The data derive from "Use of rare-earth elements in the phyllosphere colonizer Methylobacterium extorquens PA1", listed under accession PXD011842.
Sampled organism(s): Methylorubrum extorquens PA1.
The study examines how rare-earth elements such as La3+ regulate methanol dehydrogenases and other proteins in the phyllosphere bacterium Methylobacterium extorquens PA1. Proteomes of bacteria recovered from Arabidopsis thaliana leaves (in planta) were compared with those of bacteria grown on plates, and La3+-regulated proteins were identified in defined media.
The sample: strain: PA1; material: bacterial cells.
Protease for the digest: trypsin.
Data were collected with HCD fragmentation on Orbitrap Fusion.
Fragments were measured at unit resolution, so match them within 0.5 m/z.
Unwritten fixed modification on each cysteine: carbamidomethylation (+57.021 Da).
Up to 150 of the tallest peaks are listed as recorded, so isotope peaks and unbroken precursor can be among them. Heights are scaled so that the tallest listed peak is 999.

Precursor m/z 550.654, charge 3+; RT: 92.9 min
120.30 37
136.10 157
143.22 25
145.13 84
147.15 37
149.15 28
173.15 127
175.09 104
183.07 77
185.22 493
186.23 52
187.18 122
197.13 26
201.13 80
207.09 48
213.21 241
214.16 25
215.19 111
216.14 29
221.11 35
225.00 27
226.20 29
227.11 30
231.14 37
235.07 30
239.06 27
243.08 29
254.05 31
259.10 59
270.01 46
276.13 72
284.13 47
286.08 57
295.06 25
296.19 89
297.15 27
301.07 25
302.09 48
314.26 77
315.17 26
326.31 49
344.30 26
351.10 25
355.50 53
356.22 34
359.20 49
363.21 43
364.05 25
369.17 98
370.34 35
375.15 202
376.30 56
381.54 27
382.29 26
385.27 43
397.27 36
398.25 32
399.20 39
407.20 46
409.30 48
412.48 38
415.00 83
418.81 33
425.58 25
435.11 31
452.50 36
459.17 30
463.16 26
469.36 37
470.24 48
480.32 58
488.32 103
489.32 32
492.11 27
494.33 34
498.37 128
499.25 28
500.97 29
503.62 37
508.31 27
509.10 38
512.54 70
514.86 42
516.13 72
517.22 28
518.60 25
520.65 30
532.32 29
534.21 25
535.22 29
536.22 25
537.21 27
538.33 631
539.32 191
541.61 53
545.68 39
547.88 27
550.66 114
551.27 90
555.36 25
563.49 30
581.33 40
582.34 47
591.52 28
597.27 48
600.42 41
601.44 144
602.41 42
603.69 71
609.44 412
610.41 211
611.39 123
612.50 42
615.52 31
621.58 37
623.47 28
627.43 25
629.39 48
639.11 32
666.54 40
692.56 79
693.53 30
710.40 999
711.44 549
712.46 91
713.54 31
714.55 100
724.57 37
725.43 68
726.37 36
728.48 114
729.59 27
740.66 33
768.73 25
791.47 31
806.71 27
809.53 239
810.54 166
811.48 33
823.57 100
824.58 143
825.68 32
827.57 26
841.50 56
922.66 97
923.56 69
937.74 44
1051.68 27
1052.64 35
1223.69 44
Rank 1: LVTLATEIVTAYVTR (confidence 99%)
Calculated monoisotopic mass: 1648.9400 Da | Backbone bonds with an ion: 13 of 14 | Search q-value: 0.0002 | From protein: MucR family transcriptional regulator (KEC54_00640, A0AAX3WF34) | Protein positions: 11-25
Identified fragments: Imm-Y = 136.10, y1 = 175.09, a2 = 185.22, b2 = 213.21, y2 = 276.13, b3-H2O = 296.19, b3 = 314.26, y3 = 375.15, y3 13C = 376.30, b5 = 498.37, b5 13C = 499.25, y4 = 538.33, y4 13C = 539.32, y5 = 609.44, y5 13C = 610.41, y6 = 710.40, y6 13C = 711.44, b7 = 728.48, b7 13C = 729.59, y7 = 809.53, b8-H2O = 823.57, b8 = 841.50, y8 = 922.66, y8 13C = 923.56, y9 = 1051.68, y11 = 1223.69